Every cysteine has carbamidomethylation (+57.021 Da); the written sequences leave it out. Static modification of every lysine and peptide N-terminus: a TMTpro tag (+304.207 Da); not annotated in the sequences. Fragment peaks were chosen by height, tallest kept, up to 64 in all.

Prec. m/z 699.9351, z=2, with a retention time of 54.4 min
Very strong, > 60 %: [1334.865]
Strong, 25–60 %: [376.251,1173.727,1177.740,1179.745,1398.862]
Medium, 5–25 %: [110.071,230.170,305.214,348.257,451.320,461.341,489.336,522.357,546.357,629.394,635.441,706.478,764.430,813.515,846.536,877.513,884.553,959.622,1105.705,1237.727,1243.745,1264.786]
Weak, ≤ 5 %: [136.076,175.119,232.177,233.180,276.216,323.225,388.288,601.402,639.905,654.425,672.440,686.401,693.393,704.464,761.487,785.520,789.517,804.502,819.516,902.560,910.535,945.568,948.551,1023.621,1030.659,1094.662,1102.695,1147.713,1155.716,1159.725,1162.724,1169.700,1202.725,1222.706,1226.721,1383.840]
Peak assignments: 451.320: y_1 +K, 522.357: y_2 +A, 635.441: y_3 +L, 706.478: y_4 +A, 910.535: y_6 +GM[+15.9949], 1023.621: y_7 +I, 376.251: b_1 +A, 489.336: b_2 +I, 546.357: b_3 +G, 693.393: b_4 +M[+15.9949], 764.430: b_5 +A, 877.513: b_6 +L, 948.551: b_7 +A, 789.517: y_5-CH4SO, 846.536: y_6-CH4SO, 959.622: y_7-CH4SO, 629.394: b_4-CH4SO, 813.515: b_6-CH4SO, 884.553: b_7-CH4SO, 348.257: a_1, 461.341: a_2, 1398.862: precursor, 305.214: cleaved tag
Suggested sequence: AIGM[+15.9949]ALAK (confidence 99%)
PTMs: oxidation on M4
Formula: C50[13C]14H113N11[15N]4O16S
Calculated mass: 1397.8562 Da
Precursor neutral mass: 1397.856 Da
Order not shown by the fragments: none

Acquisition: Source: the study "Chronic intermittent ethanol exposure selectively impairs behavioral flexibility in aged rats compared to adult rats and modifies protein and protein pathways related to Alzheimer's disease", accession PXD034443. This one is from Rattus norvegicus. Experimental condition: material: hippocampus; time: young adult (8 weeks old at start); tmt mix: ethanol gavage and water gavage rats; fraction: 15. Digest: trypsin. Mass spectrometer used: Q Exactive HF.